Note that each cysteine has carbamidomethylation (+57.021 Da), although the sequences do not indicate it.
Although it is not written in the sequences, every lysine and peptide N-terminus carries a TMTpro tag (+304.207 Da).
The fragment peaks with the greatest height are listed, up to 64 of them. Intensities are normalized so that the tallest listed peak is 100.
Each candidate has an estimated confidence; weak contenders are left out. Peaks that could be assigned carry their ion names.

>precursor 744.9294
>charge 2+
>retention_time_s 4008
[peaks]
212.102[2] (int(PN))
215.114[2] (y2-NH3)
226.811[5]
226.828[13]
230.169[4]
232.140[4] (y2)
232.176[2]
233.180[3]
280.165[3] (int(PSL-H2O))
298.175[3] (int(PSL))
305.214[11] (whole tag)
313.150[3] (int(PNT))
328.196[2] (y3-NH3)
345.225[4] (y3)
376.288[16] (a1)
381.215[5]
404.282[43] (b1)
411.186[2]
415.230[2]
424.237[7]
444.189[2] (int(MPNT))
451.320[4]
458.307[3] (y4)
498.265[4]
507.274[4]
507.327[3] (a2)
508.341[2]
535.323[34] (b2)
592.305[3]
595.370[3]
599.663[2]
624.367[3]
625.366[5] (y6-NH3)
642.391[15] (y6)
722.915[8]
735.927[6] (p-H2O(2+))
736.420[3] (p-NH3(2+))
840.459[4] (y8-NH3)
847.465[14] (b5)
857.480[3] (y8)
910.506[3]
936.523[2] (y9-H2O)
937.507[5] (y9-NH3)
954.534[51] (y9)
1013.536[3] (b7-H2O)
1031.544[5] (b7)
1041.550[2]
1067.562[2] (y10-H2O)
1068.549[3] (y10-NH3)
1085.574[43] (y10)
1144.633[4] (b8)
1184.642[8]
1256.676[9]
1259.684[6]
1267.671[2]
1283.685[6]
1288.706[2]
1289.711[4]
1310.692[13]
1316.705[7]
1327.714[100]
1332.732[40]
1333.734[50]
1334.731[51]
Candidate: VMPNTPSLIGR
Confidence in the match: confident
Calculated mass: 1487.8455 Da
Bonds covered: 7 of 10
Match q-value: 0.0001
Protein: Pyrroline-5-carboxylate reductase (proC, Q6MQK1)
Residues: 121-131
Protein's organism: Bdellovibrio bacteriovorus

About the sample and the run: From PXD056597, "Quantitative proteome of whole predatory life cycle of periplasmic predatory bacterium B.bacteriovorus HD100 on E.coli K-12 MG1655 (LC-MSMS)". This one is from Bdellovibrio bacteriovorus HD100. Sample details: strain: HD100 and K-12 MG1655; material: cell pellet; genotype: wild type; medium: Ca/HEPES buffer. The proteins underwent trypsin digestion. These spectra were measured on Orbitrap Fusion Lumos.